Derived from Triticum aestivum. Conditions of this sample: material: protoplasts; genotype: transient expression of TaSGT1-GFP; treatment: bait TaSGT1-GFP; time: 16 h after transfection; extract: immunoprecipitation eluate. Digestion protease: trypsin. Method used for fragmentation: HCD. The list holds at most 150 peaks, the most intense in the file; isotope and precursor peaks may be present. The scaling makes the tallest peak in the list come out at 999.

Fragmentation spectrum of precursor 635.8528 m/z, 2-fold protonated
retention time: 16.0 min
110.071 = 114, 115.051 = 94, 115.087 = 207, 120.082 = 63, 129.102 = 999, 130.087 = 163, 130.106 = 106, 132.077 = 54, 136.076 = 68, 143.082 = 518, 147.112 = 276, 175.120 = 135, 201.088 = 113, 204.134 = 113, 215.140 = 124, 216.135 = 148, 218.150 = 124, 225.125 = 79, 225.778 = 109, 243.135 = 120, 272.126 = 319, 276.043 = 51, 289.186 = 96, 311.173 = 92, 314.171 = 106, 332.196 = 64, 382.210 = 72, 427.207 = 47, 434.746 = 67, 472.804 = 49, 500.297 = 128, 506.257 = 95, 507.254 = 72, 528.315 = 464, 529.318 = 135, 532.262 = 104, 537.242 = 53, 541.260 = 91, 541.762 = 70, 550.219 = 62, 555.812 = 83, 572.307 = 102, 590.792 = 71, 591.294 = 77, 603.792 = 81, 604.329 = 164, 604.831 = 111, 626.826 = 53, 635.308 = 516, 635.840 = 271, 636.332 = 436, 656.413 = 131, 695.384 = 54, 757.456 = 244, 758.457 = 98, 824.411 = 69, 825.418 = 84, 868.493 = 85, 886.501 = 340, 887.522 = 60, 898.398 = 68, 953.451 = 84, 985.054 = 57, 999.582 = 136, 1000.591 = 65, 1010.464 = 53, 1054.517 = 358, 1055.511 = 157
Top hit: AAELETKPAAAAK (very high, 99%)
Modifications: none
Elemental formula: C55H95N15O19
Precursor error: -1.4 ppm
Share of listed intensity explained: 54%
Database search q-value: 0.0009
Protein match: Mg-protoporphyrin IX chelatase (LOC123149231, A0A3B6RQT6)
Protein positions: 66-78
Cleavage: one end was not made by the enzyme
Peak annotations: a2 = 115.087 | y1-H2O = 129.102 | y1-NH3 = 130.087 | y1-H2O isotope = 130.106 | b2 = 143.082 | y1 = 147.112 | int(AE) = 201.088 | int(EL-CO) = 215.140 | y2 = 218.150 | int(EL-H2O) = 225.125 | int(EL) = 243.135 | b3 = 272.126 | y3 = 289.186 | int(PAAA) = 311.173 | int(AEL) = 314.171 | int(PAAAA) = 382.210 | y9-H2O++ = 434.746 | y10++ = 500.297 | y6 = 528.315 | y6 isotope = 529.318 | y11-H2O++ = 555.812 | y7 = 656.413 | y8 = 757.456 | y8 isotope = 758.457 | y9-H2O = 868.493 | y9 = 886.501 | y10 = 999.582 | y10 isotope = 1000.591